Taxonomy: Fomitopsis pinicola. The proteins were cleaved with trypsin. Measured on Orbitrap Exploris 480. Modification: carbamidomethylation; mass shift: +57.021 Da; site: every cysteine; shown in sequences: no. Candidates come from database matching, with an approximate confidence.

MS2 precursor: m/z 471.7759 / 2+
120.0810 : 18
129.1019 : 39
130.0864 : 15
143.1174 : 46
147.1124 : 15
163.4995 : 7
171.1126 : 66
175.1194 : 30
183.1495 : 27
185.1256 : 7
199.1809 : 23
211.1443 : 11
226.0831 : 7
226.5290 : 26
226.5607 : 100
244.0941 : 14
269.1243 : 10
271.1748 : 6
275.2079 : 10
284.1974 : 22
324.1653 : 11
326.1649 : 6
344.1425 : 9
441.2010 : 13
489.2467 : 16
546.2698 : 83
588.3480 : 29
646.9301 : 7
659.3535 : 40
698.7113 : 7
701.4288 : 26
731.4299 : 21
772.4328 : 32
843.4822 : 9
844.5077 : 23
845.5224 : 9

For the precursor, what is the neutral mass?
That works out to 941.537 Da: (m/z − 1.00728) × 2.

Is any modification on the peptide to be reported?
Modifications to report: none.

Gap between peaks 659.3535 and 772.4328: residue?
The spacing comes out at 113.0793. That corresponds to leucine or isoleucine (L/I), residue mass 113.0841.

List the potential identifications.
VALIGPNMK
Confidence: 0.99
Other contenders: none

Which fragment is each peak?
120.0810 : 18 [unassigned]
129.1019 : 39 [y_1-H2O]
130.0864 : 15 [y_1-NH3]
143.1174 : 46 [a_2]
147.1124 : 15 [y_1]
163.4995 : 7 [unassigned]
171.1126 : 66 [b_2]
175.1194 : 30 [unassigned]
183.1495 : 27 [unassigned]
185.1256 : 7 [unassigned]
199.1809 : 23 [unassigned]
211.1443 : 11 [unassigned]
226.0831 : 7 [unassigned]
226.5290 : 26 [unassigned]
226.5607 : 100 [unassigned]
244.0941 : 14 [unassigned]
269.1243 : 10 [int GPN]
271.1748 : 6 [unassigned]
275.2079 : 10 [unassigned]
284.1974 : 22 [b_3]
324.1653 : 11 [unassigned]
326.1649 : 6 [unassigned]
344.1425 : 9 [unassigned]
441.2010 : 13 [unassigned]
489.2467 : 16 [y_4]
546.2698 : 83 [y_5]
588.3480 : 29 [unassigned]
646.9301 : 7 [unassigned]
659.3535 : 40 [y_6]
698.7113 : 7 [unassigned]
701.4288 : 26 [unassigned]
731.4299 : 21 [unassigned]
772.4328 : 32 [y_7]
843.4822 : 9 [y_8]
844.5077 : 23 [unassigned]
845.5224 : 9 [unassigned]

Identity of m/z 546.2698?
The m/z 546.2698 peak is y_5, meaning the last 5 residues (GPNMK), charge 1+.

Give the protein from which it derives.
beta-glucosidase (DAEQUDRAFT_729988, A0A165NA23, Daedalea quercina), residues 379 to 387; the same sequence is also encoded elsewhere (other genes: 1).

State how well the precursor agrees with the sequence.
m/z calculated: 471.7757. Resulting error: +0.4 ppm.